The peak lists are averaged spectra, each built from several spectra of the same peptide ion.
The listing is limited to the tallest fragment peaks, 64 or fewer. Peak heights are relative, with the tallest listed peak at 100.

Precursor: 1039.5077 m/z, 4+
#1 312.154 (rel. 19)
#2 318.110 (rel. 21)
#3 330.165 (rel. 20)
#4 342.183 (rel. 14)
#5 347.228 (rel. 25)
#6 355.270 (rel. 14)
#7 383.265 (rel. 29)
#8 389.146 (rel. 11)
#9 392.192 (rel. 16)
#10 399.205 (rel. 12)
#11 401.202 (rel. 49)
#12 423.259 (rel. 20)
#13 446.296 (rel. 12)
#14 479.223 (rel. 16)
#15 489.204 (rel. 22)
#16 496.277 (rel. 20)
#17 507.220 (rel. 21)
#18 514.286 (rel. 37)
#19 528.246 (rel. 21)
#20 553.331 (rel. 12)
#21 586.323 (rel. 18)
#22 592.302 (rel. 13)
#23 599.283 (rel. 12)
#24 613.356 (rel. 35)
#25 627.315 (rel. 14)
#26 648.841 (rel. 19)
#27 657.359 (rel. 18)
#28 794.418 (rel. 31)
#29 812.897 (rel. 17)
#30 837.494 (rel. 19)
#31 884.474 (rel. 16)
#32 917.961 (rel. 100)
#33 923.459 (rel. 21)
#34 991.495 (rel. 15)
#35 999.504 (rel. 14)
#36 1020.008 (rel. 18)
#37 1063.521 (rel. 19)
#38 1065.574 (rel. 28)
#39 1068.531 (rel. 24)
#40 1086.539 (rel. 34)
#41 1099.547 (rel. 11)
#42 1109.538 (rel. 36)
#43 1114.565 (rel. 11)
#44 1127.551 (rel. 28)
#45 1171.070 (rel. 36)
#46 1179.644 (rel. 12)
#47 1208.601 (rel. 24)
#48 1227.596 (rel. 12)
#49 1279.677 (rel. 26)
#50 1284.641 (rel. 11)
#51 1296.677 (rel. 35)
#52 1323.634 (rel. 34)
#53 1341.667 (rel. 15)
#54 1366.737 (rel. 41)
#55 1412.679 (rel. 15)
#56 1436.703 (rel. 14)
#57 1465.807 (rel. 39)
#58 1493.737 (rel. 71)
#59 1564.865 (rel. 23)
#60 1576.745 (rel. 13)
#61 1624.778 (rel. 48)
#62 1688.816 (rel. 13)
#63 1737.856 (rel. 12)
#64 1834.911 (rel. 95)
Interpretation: LAVVSTAN(deam)QDSPLM(ox)GEAISGASGFPIMGLDVWEHAYYLK
Conf.: firm
Elemental formula: C187H284N44O59S2
Fragment matches: 423.259 y3, 586.323 y4, 657.359 y5, 794.418 y6, 923.459 y7, 1109.538 y8, 1208.601 y9, 1323.634 y10, 1493.737 y12, 1624.778 y13, 812.897 y13++, 1737.856 y14, 1834.911 y15, 917.961 y15++, 991.495 y16++, 1020.008 y17++, 1063.521 y18++, 1127.551 y20++, 1171.070 y21++, 383.265 b4, 553.331 b6-H2O, 355.270 a4, 342.183 int(PIM), 399.205 int(PIMG), 401.202 int(EAIS), 627.315 int(PIMGLD)

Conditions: Origin (species): Escherichia coli. Frag. method: HCD.